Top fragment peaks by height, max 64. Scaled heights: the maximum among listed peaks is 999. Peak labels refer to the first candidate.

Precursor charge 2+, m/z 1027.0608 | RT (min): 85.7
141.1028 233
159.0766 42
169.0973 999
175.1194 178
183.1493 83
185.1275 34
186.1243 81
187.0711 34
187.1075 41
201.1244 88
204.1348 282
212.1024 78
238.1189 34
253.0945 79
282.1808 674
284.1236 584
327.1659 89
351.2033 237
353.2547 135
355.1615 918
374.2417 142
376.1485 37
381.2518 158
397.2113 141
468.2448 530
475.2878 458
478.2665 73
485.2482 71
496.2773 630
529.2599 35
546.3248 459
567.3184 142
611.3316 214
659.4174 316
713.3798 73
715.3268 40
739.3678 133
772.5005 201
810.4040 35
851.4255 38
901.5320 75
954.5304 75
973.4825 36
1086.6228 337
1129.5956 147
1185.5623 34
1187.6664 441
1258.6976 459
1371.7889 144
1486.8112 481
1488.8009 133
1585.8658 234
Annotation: none
Call: unknown
Neutral mass: 2052.107 Da

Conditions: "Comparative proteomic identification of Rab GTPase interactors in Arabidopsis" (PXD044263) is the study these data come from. Organism of origin: Arabidopsis thaliana. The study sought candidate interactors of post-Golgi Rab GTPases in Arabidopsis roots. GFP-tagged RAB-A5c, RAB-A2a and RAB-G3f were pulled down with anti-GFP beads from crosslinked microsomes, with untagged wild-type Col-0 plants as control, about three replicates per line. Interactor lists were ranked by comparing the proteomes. Experimental condition: strain: Col-0; material: roots; treatment: naphthyl acetic acid; dose: 5 µM; time: 3 days after treatment (17 days growth); medium: 0.3x Murashige and Skoog, 1% sucrose, liquid; extract: anti-GFP co-immunoprecipitation of crosslinked microsomes. Peptides were generated by digestion with trypsin. The peptides were measured on Q Exactive.